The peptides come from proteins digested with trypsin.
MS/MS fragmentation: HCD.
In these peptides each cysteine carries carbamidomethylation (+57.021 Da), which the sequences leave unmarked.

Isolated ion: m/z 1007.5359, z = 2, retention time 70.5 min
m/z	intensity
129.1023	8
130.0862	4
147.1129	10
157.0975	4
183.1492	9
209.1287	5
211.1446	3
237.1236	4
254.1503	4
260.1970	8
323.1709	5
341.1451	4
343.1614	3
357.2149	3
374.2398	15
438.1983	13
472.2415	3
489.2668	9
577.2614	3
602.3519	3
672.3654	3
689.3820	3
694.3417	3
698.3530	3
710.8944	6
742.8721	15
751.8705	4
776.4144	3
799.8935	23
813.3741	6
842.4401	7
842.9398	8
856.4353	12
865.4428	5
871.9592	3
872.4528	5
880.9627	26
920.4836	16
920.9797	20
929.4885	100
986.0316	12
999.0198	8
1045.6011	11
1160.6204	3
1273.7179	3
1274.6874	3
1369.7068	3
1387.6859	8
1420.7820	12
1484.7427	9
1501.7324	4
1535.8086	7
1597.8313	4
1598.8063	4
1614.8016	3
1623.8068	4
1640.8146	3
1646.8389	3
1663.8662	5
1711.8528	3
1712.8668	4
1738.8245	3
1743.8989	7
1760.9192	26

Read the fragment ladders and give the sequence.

Since the precursor at m/z 1007.5359 has charge 2+, its neutral mass is 2013.057 Da.

y series, C-terminal end first, starting from the mass of water plus a proton (19.018):
y1 147.1129: +128.0951 = K
y2 260.1970: +113.0841 = L/I
y3 374.2398: +114.0428 = N
y4 489.2668: +115.0270 = D
y5 602.3519: +113.0851 = L/I
y6 689.3820: +87.0301 = S
y7 776.4144: +87.0324 = S
y9 1045.6011: +269.1867 = a gap consistent with L/I + R
y10 1160.6204: +115.0193 = D
y11 1273.7179: +113.0975 = L/I
y12 1420.7820: +147.0641 = F
y13 1535.8086: +115.0266 = D
y14 1663.8662: +128.0576 = Q
y15 1760.9192: +97.0530 = P
What remains between the final y ion and the whole peptide (MH+)? 253.15 = a gap consistent with P + R

Here is the b series, read from the N-terminus and starting from a proton (1.007):
b ion 157.0975: +156.0902 = a gap consistent with R, or G + V
b ion 254.1503: +97.0528 = P
b ion 1640.8146: +1386.6643 = unidentified residues
From the final b ion to the full peptide (MH+, water subtracted): 355.24 = unidentified residues

Partial sequence: [gap 156.0902]PPQDFLD[gap 269.1867]SSLDNLK. Each L may be isoleucine.

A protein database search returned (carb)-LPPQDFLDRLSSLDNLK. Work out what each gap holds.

(carb)-L weighs 156.090, for the gap of 156.0902.
RL weighs 269.185, for the gap of 269.1867.
Calculated mass 2013.053 Da; observed 2013.057 Da.

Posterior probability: 99%
What each peak is:
* 147.1129 = y1
* 260.1970 = y2
* 374.2398 = y3
* 489.2668 = y4
* 602.3519 = y5
* 689.3820 = y6
* 776.4144 = y7
* 1045.6011 = y9
* 1160.6204 = y10
* 1273.7179 = y11
* 1420.7820 = y12
* 710.8944 = y12++
* 1535.8086 = y13
* 1663.8662 = y14
* 1760.9192 = y15
* 880.9627 = y15++
* 929.4885 = y16++
* 157.0975 = b1
* 254.1503 = b2
* 1640.8146 = b14
* 130.0862 = y1-NH3
* 357.2149 = y3-NH3
* 472.2415 = y4-NH3
* 1646.8389 = y14-NH3
* 1743.8989 = y15-NH3
* 871.9592 = y15-H2O++
* 872.4528 = y15-NH3++
* 920.4836 = y16-H2O++
* 920.9797 = y16-NH3++
* 577.2614 = b5-NH3
* 698.3530 = b12-NH3++
* 1623.8068 = b14-NH3
* 129.1023 = a1
* 999.0198 = precursor-NH3++
* 323.1709 = int(PPQ)
* 341.1451 = int(PQD)
* 343.1614 = int(LDN)
* 438.1983 = int(PPQD)